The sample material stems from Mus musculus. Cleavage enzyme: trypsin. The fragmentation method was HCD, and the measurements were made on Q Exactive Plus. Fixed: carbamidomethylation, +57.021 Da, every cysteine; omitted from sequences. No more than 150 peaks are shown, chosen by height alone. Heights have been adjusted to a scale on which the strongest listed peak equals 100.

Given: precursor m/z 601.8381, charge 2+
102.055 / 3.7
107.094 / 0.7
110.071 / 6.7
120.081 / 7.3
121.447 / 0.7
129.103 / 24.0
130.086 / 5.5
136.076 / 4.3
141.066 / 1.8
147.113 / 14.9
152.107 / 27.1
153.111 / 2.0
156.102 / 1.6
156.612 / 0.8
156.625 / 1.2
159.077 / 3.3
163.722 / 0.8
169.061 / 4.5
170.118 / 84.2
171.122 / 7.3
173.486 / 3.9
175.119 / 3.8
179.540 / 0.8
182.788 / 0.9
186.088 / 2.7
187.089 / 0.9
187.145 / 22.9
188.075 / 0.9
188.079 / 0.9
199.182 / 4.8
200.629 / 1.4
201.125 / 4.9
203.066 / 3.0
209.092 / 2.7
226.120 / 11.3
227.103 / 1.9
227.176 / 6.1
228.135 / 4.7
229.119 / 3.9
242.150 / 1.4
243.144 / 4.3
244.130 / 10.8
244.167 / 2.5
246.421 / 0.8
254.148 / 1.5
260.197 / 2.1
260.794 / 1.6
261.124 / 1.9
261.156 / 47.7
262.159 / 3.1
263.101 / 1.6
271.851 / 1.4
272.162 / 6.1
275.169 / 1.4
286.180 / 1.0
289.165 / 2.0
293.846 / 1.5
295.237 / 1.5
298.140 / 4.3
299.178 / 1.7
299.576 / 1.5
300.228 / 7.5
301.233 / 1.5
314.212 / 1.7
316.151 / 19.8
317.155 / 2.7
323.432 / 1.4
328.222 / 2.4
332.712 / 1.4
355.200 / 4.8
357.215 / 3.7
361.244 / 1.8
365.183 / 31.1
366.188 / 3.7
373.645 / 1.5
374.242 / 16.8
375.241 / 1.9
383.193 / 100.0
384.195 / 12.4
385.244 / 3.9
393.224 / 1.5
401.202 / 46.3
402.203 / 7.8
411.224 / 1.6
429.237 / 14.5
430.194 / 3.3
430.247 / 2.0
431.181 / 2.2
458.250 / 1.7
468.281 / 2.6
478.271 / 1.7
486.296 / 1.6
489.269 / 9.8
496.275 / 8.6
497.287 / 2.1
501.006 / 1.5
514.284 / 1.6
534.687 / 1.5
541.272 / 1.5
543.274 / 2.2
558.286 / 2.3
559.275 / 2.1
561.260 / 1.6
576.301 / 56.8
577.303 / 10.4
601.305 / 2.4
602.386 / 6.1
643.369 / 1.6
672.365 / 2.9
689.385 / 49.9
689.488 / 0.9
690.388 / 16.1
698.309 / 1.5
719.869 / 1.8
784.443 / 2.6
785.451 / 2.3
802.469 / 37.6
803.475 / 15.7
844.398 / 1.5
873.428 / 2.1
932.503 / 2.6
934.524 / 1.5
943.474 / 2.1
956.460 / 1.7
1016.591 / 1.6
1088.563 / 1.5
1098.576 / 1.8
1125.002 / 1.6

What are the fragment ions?
147.113	y1
261.156	y2
374.242	y3
489.269	y4
576.301	y5
689.385	y6
802.469	y7
1016.591	y8
401.202	b3
514.284	b4
129.103	y1-H2O
130.086	y1-NH3
243.144	y2-H2O
244.130	y2-NH3
357.215	y3-NH3
558.286	y5-H2O
559.275	y5-NH3
672.365	y6-NH3
393.224	y7-NH3²⁺
169.061	b2-H2O
383.193	b3-H2O
496.275	b4-H2O
102.055	a1
159.077	a2
486.296	a4
199.182	internal LI-CO
201.125	internal IS
203.066	internal SD
227.176	internal LI
228.135	internal IN
229.119	internal DI
244.167	internal GK[+86.0368]-CO
272.162	internal GK[+86.0368]
298.140	internal ISD-H2O
300.228	internal K[+86.0368]L-CO
316.151	internal ISD
328.222	internal K[+86.0368]L
385.244	internal GK[+86.0368]L
429.237	internal LISD
430.194	internal SDIN
262.159	y2 M+1
301.233	internal K[+86.0368]L-CO M+1
317.155	internal ISD M+1
375.241	y3 M+1
384.195	b3-H2O M+1
402.203	b3 M+1
577.303	y5 M+1
690.388	y6 M+1
803.475	y7 M+1

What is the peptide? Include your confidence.
EGK[+86.0368]LISDINK, probability 0.90

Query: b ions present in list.
b3 and b4.

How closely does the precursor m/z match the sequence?
m/z calculated: 601.8350. Resulting error: +5.2 ppm.

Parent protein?
Spectrin beta chain, non-erythrocytic 1 (Sptbn1, Q62261), residues 385 to 394.

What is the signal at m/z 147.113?
The identity of the m/z 147.113 peak is y1: the last residue (K), charge 1+.